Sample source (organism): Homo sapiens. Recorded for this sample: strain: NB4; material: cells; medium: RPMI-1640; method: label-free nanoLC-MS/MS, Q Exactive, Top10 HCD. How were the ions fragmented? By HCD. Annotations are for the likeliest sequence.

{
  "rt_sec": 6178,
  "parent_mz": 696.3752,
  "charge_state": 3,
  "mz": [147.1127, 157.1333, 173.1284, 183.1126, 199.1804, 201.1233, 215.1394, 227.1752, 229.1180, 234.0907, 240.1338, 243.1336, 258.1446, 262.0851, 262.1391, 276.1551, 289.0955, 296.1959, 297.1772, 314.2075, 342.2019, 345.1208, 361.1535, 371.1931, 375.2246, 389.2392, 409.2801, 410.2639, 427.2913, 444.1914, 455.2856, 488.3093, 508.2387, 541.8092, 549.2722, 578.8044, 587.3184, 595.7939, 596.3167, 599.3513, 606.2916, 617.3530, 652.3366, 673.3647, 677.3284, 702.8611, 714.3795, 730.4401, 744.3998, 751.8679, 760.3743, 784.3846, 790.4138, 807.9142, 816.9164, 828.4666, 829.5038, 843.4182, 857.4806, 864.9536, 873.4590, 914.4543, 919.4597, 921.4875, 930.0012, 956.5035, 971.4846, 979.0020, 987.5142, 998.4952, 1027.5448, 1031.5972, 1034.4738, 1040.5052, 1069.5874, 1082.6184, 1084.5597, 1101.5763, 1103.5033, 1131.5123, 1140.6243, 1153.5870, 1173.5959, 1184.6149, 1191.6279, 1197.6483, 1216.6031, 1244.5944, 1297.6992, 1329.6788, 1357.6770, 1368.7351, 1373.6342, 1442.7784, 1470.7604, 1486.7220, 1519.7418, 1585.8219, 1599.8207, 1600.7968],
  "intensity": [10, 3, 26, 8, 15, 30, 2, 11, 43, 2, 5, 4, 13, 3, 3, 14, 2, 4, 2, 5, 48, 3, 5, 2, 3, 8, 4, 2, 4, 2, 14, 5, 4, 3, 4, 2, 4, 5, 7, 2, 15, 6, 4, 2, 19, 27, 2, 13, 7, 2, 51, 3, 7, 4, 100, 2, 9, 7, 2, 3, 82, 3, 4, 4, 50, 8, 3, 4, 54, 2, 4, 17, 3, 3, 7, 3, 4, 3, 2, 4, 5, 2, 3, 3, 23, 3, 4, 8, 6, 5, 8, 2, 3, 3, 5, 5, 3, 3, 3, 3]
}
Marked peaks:
147.1127 → y1
276.1551 → y2
389.2392 → y3
549.2722 → y4
606.2916 → y5
677.3284 → y6
790.4138 → y7
919.4597 → y8
1034.4738 → y9
595.7939 → y10++
652.3366 → y11++
702.8611 → y12++
1519.7418 → y13
760.3743 → y13++
816.9164 → y14++
873.4590 → y15++
930.0012 → y16++
987.5142 → y17++
229.1180 → b2
342.2019 → b3
455.2856 → b4
1297.6992 → b11
258.1446 → y2-H2O
751.8679 → y13-NH3++
807.9142 → y14-H2O++
921.4875 → y16-NH3++
979.0020 → y17-NH3++
201.1233 → a2
314.2075 → a3
427.2913 → a4
199.1804 → int(IL-CO)
215.1394 → int(TI)
227.1752 → int(IL)
243.1336 → int(EI)
289.0955 → int(AGC(cam))
371.1931 → int(EIAG)
Proposed sequence: IDILLDTIRDEIAGC(cam)IEK
Match confidence: near certain, 99%
Modified residues: carbamidomethylation on C15
Elemental formula: C90H155N23O31S
Intensity explained: 69%
Organism: Homo sapiens
Stretches of unproven order: none